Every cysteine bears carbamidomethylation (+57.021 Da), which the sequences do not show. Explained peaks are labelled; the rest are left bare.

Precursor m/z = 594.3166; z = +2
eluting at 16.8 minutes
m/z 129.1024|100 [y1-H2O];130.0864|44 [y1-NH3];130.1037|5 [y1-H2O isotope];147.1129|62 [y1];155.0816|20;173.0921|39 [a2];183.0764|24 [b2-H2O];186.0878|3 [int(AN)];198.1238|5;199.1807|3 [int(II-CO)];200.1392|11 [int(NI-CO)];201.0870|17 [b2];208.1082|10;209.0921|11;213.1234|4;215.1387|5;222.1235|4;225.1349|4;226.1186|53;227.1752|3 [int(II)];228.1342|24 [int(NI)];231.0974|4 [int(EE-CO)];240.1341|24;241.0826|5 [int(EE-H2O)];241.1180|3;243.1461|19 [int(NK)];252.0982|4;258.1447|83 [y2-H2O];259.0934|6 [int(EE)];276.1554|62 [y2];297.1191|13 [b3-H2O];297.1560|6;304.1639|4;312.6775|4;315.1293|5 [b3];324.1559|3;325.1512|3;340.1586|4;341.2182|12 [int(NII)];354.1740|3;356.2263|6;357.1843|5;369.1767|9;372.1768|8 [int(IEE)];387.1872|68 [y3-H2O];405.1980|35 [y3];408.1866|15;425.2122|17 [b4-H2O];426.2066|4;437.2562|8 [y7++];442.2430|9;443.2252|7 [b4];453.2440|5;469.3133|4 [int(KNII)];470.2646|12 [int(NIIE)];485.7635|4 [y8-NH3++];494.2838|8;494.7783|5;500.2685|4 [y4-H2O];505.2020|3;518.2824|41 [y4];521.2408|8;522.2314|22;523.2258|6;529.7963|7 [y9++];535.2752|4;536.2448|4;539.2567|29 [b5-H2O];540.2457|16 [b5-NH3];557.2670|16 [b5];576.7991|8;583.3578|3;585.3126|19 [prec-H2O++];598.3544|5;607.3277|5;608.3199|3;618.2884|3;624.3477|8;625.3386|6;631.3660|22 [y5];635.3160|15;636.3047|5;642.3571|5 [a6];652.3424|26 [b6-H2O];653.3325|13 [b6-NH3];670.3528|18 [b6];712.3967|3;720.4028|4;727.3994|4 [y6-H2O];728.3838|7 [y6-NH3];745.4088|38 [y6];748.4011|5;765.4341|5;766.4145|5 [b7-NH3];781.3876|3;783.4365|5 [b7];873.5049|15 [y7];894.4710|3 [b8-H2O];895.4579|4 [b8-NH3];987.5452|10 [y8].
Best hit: EANKNIIEEK [near certain, 99%]
Error: -0.6 ppm | Order taken from the database: none

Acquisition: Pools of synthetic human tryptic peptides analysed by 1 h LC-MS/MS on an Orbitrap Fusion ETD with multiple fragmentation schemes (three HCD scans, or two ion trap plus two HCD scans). Sample details: run type: standard. Fragmentation: HCD. The sample consists of synthetic peptides.